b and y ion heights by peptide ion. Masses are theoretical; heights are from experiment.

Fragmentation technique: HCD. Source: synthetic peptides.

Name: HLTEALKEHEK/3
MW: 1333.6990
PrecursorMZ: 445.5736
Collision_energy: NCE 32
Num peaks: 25
147.113 27 y1
251.150 100 b2
276.155 16 y2
335.680 13 y5²⁺
352.198 14 b3
392.222 9 y6²⁺
413.214 31 y3
427.740 16 y7²⁺
461.753 4 b8²⁺
481.241 36 b4
492.261 5 y8²⁺
530.283 19 b9²⁺
542.257 46 y4
542.785 26 y9²⁺
552.278 63 b5
594.804 15 b10²⁺
599.327 20 y10²⁺
665.362 15 b6
670.352 49 y5
783.436 13 y6
793.457 2 b7
854.473 12 y7
922.499 5 b8
983.516 6 y8
1084.563 3 y9

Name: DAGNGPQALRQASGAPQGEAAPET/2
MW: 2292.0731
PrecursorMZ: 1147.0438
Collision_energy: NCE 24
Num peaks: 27
249.108 1 y2
346.161 100 y3
417.198 18 y4
488.235 3 y5
674.299 4 y7
711.306 2 b8
810.398 4 b17²⁺
824.390 2 b9
899.411 46 y9
903.430 8 b19²⁺
938.948 19 b20²⁺
939.969 3 y19²⁺
968.480 5 y20²⁺
970.448 3 y10
974.467 47 b21²⁺
980.491 4 b10
1022.993 2 b22²⁺
1027.469 4 y11
1054.012 3 y22²⁺
1087.515 5 b23²⁺
1108.549 4 b11
1114.501 4 y12
1179.587 9 b12
1266.619 6 b13
1323.640 2 b14
1394.677 25 b15
1469.698 2 y15

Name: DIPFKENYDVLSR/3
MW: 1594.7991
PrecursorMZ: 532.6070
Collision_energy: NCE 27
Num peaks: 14
175.119 1 y1
229.118 12 b2
262.151 3 y2
375.235 10 y3
376.701 2 y6²⁺
474.303 9 y4
562.291 14 y9²⁺
589.330 8 y5
635.825 13 y10²⁺
684.351 100 y11²⁺
752.394 2 y6
866.437 3 y7
995.479 6 y8
1123.574 3 y9

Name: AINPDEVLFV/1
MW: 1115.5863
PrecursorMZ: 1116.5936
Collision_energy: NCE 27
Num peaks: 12
185.128 3 b2
265.155 2 y2
299.171 13 b3
378.239 1 y3
396.224 1 b4
511.251 4 b5
640.294 29 b6
739.362 100 b7
818.429 21 y7
852.446 41 b8
932.472 3 y8
999.515 17 b9

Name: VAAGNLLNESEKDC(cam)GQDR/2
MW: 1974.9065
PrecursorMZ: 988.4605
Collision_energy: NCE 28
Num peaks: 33
171.113 10 b2
175.119 26 y1
242.150 3 b3
290.146 5 y2
413.214 12 b5
475.226 11 y4
526.298 26 b6
635.257 59 y5
639.382 8 b7
669.273 10 y11²⁺
725.815 13 y12²⁺
750.284 32 y6
753.425 5 b8
782.357 20 y13²⁺
839.378 19 y14²⁺
867.889 52 y15²⁺
878.378 25 y7
882.468 9 b9
903.408 94 y16²⁺
938.926 40 y17²⁺
1007.421 19 y8
1094.453 50 y9
1098.543 5 b11
1223.496 41 y10
1226.638 3 b12
1337.539 100 y11
1341.664 30 b13
1450.623 74 y12
1501.695 5 b14
1563.707 16 y13
1677.750 7 y14
1734.771 7 y15
1801.802 15 b17

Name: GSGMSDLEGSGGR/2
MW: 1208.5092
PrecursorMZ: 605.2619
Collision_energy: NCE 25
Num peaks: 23
145.061 4 b2
175.119 2 y1
202.082 7 b3
232.140 3 y2
289.162 11 y3
333.123 14 b4
376.194 8 y4
420.155 8 b5
433.215 56 y5
439.204 3 y9²⁺
504.724 8 y10²⁺
533.235 14 y11²⁺
535.182 6 b6
562.258 54 y6
576.751 5 y12²⁺
648.266 9 b7
675.342 30 y7
777.308 7 b8
790.369 37 y8
877.401 100 y9
921.362 2 b10
1008.441 6 y10
1065.463 8 y11

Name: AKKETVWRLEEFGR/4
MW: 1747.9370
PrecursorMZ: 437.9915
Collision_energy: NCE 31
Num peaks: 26
175.119 5 y1
190.108 1 y3²⁺
200.139 2 b2
229.142 1 b4²⁺
232.140 11 y2
329.200 2 b6²⁺
333.863 1 b8³⁺
379.209 14 y3
414.572 1 b10³⁺
453.743 9 y7²⁺
457.277 2 b4
500.290 1 b8²⁺
508.251 5 y4
517.276 5 y12³⁺
546.783 100 y8²⁺
556.832 1 b9²⁺
558.325 4 b5
559.974 9 y13³⁺
596.317 16 y9²⁺
621.354 3 b10²⁺
637.294 1 y5
646.841 7 y10²⁺
685.875 2 b11²⁺
711.362 7 y11²⁺
750.378 2 y6
775.410 3 y12²⁺

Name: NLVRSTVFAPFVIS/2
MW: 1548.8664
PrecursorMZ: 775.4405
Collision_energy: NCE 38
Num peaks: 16
219.134 11 y2
228.134 6 b2
327.203 4 b3
385.730 2 b7²⁺
459.264 9 b8²⁺
483.304 4 b4
494.782 8 b9²⁺
543.309 9 b10²⁺
562.324 3 y5
671.383 5 b6
770.452 25 b7
917.520 30 b8
988.557 100 b9
1085.610 1 b10
1232.679 25 b11
1331.747 7 b12

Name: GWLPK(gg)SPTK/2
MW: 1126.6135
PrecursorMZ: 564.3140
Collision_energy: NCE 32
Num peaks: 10
147.113 4 y1
244.108 78 b2
345.213 4 y3
357.192 3 b3
386.222 30 y6²⁺
432.245 11 y4
442.764 8 y7²⁺
674.383 6 y5
771.436 100 y6
884.520 16 y7